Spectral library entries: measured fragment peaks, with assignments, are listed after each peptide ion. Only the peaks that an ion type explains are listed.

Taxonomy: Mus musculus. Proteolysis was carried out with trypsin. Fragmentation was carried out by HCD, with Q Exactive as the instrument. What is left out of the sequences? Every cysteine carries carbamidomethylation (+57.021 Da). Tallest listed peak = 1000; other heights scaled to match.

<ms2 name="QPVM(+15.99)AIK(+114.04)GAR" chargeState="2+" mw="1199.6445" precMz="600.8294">
<mz>175.118 208.108 303.177 545.318 591.824 658.403 729.432</mz>
<height>121 132 195 146 1000 122 186</height>
<ion>"y1" "b2-H2O" "y3" "y4" "p-H2O^2" "y5" "y6"</ion>
</ms2>
Confidence in the match: almost certain